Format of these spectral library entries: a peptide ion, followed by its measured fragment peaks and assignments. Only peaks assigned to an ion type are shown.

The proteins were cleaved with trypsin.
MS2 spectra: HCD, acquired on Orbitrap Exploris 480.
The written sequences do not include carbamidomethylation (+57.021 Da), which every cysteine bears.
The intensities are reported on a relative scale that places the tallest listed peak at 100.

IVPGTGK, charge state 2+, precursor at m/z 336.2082
129.102 8 y1-H2O
130.086 2 y1-NH3
131.082 2 int. GT-CO
147.113 4 y1
155.081 7 int. PG
159.076 2 int. GT
185.165 84 a2
186.124 3 y2-H2O
204.134 9 y2
213.160 22 b2
221.127 2 y5-H2O++
230.132 48 y5++
256.129 7 int. PGT
287.171 4 y3-H2O
305.182 11 y3
313.151 8 int. PGTG
344.194 3 y4-H2O
362.203 16 y4
441.246 17 y5-H2O
459.256 100 y5
558.324 3 y6
Conf.: secure, 99%

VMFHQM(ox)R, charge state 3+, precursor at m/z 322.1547
101.071 30 imm Q
104.053 40 imm M
110.071 65 imm H
120.081 65 imm F
175.119 94 y1
203.121 31 a2
262.140 84 y4-CH4SO++
294.139 100 y4++
335.674 35 y5-CH4SO++
367.674 56 y5++
386.215 51 y3-CH4SO
401.195 38 y6-CH4SO++
433.194 30 y6++
450.212 38 y3
523.273 52 y4-CH4SO
587.271 34 y4
Conf.: secure, 99%